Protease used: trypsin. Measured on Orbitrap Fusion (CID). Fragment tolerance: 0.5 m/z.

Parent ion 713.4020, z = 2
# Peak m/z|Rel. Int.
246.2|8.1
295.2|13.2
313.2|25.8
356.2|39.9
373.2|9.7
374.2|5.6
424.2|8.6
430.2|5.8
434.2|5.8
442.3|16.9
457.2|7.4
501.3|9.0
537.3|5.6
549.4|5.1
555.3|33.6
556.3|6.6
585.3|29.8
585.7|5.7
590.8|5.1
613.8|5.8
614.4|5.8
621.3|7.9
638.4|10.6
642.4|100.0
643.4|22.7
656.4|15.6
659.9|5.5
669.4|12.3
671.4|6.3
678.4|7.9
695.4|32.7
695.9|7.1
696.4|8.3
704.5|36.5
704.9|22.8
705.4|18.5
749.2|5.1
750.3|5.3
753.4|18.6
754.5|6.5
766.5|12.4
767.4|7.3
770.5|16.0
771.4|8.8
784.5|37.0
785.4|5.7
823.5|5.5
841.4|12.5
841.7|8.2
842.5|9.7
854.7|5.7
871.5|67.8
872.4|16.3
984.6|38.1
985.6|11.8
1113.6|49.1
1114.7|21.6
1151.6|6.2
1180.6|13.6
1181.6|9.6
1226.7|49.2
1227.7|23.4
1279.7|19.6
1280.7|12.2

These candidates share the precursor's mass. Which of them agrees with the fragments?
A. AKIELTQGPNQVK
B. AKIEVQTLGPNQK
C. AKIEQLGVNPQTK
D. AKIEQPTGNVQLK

A
Count the b and y ions that match: 19 for A, 11 for B, 7 for C and 7 for D.

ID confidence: near certain, 99%
Peak assignments: 246.2 [y2] | 295.2 [b3-H2O] | 313.2 [b3] | 356.2 [y3-H2O] | 374.2 [y3] | 424.2 [b4-H2O] | 442.3 [b4] | 537.3 [b5-H2O] | 555.3 [b5] | 556.3 [b5 13C] | 585.3 [y5] | 590.8 [b11 2+] | 613.8 [y11 2+] | 638.4 [b6-H2O] | 642.4 [y6] | 643.4 [y6 13C] | 656.4 [b6] | 704.5 [p-H2O 2+] | 753.4 [y7-NH3] | 754.5 [y7-NH3 13C] | 766.5 [b7-H2O] | 770.5 [y7] | 771.4 [y7 13C] | 784.5 [b7] | 785.4 [b7 13C] | 823.5 [b8-H2O] | 841.4 [b8] | 871.5 [y8] | 872.4 [y8 13C] | 984.6 [y9] | 985.6 [y9 13C] | 1113.6 [y10] | 1114.7 [y10 13C] | 1180.6 [b11] | 1181.6 [b11 13C] | 1226.7 [y11] | 1227.7 [y11 13C] | 1279.7 [b12] | 1280.7 [b12 13C]